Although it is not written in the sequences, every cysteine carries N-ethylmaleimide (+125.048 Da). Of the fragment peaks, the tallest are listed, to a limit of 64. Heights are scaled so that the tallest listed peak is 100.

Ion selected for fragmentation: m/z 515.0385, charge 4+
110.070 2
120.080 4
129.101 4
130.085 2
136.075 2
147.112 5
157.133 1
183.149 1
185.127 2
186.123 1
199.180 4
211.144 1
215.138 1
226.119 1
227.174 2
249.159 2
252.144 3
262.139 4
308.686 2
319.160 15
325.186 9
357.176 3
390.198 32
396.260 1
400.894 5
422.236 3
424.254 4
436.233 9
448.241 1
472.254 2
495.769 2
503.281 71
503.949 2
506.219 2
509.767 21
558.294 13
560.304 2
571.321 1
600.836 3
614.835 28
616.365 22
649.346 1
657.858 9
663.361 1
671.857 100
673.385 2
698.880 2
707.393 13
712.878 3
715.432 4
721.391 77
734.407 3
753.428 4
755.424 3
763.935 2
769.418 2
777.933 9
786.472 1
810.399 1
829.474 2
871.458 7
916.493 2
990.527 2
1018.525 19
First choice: MRLVYAHFPINVIIAGDK
How sure: very strong, 99%
Molecular formula: C96H153N25O23S
Calculated mass: 2056.1292 Da
Error: -2.1 ppm
Explained intensity: 88%
Bond coverage: 13 of 17
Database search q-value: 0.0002
Peak labels: y1 147.112 | y2 262.139 | y3 319.160 | y4 390.198 | y5 503.281 | y5²⁺ 252.144 | y6 616.365 | y6²⁺ 308.686 | y7 715.432 | y8 829.474 | b5 663.361 | b6 734.407 | b7 871.458 | b7²⁺ 436.233 | b8 1018.525 | b8²⁺ 509.767 | b9²⁺ 558.294 | b10²⁺ 614.835 | b11²⁺ 671.857 | b11³⁺ 448.241 | b12²⁺ 721.391 | b13²⁺ 777.933 | y1-H2O 129.101 | y1-NH3 130.085 | b12-NH3²⁺ 712.878 | b13-NH3²⁺ 769.418 | a8 990.527 | int IA-CO 157.133 | int PI-CO 183.149 | int IA 185.127 | int II-CO 199.180 | int PI 211.144 | int II 227.174 | int PIN 325.186 | int IAGD 357.176 | int PINV 424.254 | int FPIN 472.254 | H immonium 110.070 | F immonium 120.080 | Y immonium 136.075

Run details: The study covers Yarrowia lipolytica and Rhodotorula toruloides. Experimental condition: strain: IFO0880; material: cells; method: label-free data-dependent acquisition, Orbitrap Fusion Lumos. Digestion of the proteins employed trypsin. MS/MS fragmentation: HCD.